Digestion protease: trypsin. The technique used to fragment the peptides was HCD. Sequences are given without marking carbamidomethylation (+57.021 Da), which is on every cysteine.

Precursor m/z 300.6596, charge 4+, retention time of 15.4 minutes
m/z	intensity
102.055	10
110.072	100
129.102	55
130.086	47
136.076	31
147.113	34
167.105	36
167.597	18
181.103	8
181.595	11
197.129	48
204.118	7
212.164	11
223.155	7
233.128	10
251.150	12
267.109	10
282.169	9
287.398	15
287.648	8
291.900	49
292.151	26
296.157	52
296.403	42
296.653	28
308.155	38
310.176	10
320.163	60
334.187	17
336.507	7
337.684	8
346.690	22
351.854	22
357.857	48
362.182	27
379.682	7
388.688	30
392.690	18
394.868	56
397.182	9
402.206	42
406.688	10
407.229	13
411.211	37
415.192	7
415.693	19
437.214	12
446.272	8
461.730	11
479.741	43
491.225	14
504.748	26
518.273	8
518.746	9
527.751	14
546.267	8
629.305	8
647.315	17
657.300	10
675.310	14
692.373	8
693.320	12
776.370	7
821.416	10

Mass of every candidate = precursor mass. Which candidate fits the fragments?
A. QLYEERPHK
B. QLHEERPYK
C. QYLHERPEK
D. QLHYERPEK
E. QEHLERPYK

Answer: B (QLHEERPYK). Matched b and y ions stand at 4 for A, 12 for B, 2 for C, 6 for D and 8 for E.

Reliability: 0.99
Peaks accounted for: imm(E) 102.055 | imm(H) 110.072 | y1-H2O 129.102 | y1-NH3 130.086 | imm(Y) 136.076 | y1 147.113 | b3-H2O(2+) 181.103 | b3-NH3(2+) 181.595 | y3(2+) 204.118 | LH-CO internal 223.155 | LH internal 251.150 | HE internal 267.109 | y4(2+) 282.169 | precursor-H2O(4+) 296.157 | precursor-NH3(4+) 296.403 | precursor-NH3(4+)+i 296.653 | y2 310.176 | y7(3+) 320.163 | y5-H2O(2+) 337.684 | y5(2+) 346.690 | y8(3+) 357.857 | b3-NH3 362.182 | b6-NH3(2+) 388.688 | EER-H2O internal 397.182 | y6-H2O(2+) 402.206 | y3 407.229 | y6(2+) 411.211 | EER internal 415.192 | b7-NH3(2+) 437.214 | y7(2+) 479.741 | b4-NH3 491.225 | b8-NH3(2+) 518.746 | ERPY internal 546.267 | y5 692.373 | b6-NH3 776.370 | y6 821.416